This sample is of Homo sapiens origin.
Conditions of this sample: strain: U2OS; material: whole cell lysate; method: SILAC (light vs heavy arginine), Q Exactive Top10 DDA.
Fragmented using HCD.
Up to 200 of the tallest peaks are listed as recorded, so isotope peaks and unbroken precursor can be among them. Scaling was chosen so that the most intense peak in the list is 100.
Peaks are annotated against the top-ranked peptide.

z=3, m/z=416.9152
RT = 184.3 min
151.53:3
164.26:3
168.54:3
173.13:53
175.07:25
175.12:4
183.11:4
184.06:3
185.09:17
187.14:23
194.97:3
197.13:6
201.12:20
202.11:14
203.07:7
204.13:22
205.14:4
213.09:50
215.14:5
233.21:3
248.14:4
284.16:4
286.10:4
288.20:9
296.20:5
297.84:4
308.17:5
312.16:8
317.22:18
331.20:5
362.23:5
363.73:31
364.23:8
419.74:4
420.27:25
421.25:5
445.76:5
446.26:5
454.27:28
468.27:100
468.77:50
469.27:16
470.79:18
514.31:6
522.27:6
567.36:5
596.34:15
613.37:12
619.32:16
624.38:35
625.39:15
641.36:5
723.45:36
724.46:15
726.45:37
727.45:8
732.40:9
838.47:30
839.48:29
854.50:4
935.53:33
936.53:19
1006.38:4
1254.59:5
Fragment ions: 468.27 (y9++), 173.13 (a2), 213.09 (int. PD), 468.77 (y9++ iso1), 723.45 (y7), 624.38 (y6), 935.53 (y9), 838.47 (y8), 839.48 (y8 iso1), 454.27 (y4), 204.13 (y2), 201.12 (b2), 936.53 (y9 iso1), 317.22 (y3), 185.09 (int. PD-CO), 469.27 (y9++ iso2), 619.32 (int. PDVGLH), 724.46 (y7 iso1), 625.39 (y6 iso1), 364.23 (int. LHL), 312.16 (int. PDV), 567.36 (y5), 308.17 (int. GLH), 362.23 (y7++), 296.20 (b3-H2O), 421.25 (int. GLHL), 183.11 (b2-H2O), 419.74 (y8++), 205.14 (y2 iso1)
Best candidate: ISIPDVGLHLKG (near certain)
PTMs: none
Monoisotopic mass: 1247.7238 Da
Precursor mass error: -0.0 ppm
Matched intensity: 67%
Cleavages seen: 9 of 11
Precursor neutral mass: 1247.724 Da
Stretches of unproven order: I1-S2, K11-G12